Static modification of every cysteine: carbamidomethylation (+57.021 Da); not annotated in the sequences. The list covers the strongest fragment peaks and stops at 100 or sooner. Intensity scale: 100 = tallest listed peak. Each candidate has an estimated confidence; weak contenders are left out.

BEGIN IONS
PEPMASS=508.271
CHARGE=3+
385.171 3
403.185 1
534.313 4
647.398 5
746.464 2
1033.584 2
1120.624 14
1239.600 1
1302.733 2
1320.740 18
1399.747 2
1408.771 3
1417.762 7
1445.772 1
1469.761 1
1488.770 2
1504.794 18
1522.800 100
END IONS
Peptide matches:
1. DSK(lac)STWVILHHK: fair
Neutral mass: 1521.791 Da
Peak assignments:
  534.31 y(4)
  647.40 y(5)
  746.46 y(6)
  1033.58 y(8)
  1120.62 y(9)
  1320.74 y(10)
  403.19 b(3)
  1302.73 y(10)-H2O
  385.17 b(3)-H2O
  1522.80 p

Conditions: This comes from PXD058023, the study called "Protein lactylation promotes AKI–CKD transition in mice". Sample: Mus musculus. Conditions of this sample: material: kidney. Peptides were produced with trypsin as the protease. Data were collected on timsTOF Pro. The peak lists were processed by MaxQuant, which moves fragments of known charge to their 1+ m/z.